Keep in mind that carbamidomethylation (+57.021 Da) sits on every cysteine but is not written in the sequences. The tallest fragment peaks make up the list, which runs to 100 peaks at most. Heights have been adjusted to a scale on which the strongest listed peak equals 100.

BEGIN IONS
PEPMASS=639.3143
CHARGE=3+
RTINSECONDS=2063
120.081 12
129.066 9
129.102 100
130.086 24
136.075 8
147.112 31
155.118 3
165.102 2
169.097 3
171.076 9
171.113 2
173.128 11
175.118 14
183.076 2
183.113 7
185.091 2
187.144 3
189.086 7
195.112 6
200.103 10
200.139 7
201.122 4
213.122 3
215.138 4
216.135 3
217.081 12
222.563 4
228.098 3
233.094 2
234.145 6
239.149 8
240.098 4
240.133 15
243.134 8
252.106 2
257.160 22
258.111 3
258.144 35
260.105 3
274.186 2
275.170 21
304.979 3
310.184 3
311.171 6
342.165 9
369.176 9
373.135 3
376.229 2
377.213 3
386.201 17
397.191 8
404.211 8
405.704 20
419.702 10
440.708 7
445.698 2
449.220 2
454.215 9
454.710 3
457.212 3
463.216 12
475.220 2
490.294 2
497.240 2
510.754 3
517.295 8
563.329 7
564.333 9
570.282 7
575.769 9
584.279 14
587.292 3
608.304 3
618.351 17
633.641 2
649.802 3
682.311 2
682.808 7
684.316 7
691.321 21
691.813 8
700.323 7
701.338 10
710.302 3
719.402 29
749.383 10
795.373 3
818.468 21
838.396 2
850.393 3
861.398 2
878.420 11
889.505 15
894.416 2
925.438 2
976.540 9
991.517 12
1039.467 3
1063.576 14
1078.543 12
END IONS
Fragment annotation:
- 147.112: y1 +K
- 275.170: y2 +Q
- 404.211: y3 +E
- 517.295: y4 +L
- 618.351: y5 +T
- 749.383: y6 +M
- 878.420: y7 +E
- 991.517: y8 +L
- 1078.543: y9 +S
- 608.304: y10^2+ +H
- 894.416: y15^2+
- 200.139: b2 +KA
- 587.292: b5 +QMQ
- 701.338: b6 +N
- 838.396: b7 +H
- 419.702: b7^2+
- 925.438: b8 +S
- 463.216: b8^2+
- 584.279: b10^2+ +LE
- 649.802: b11^2+ +M
- 700.323: b12^2+ +T
- 129.102: y1-H2O
- 130.086: y1-NH3
- 257.160: y2-H2O
- 258.144: y2-NH3
- 386.201: y3-H2O
- 861.398: y7-NH3
- 850.393: y14-NH3^2+
- 183.113: b2-NH3
- 310.184: b3-H2O
- 311.171: b3-NH3
- 684.316: b6-NH3
- 342.165: b6-H2O^2+
- 454.215: b8-H2O^2+
- 454.710: b8-NH3^2+
- 510.754: b9-H2O^2+
- 575.769: b10-NH3^2+
- 691.321: b12-H2O^2+
- 691.813: b12-NH3^2+
- 633.641: prec-NH3^3+
- 173.128: SL-CO internal
- 187.144: TL-CO internal
- 200.103: AQ internal
- 201.122: SL internal
- 215.138: TL internal
- 233.094: MT internal
- 243.134: LE internal
- 252.106: NH internal
- 260.105: QM internal
- 475.220: LEMT internal
Proposed sequence: KAQMQNHSLEMTLEQK (0.99)
Elemental formula: C79H134N24O27S2; Intensity explained: 61%; Bond coverage: 13 of 15; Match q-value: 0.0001; From protein: Transforming acidic coiled-coil-containing protein 3 (Tacc3, Q9JJ11); Species: Mus musculus; Measured neutral mass: 1914.921 Da; Order not shown by the fragments: Q3-Q5

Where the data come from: Taxonomy: Mus musculus. The protease here was trypsin. MS instrument: Q Exactive HF | fragmentation: HCD.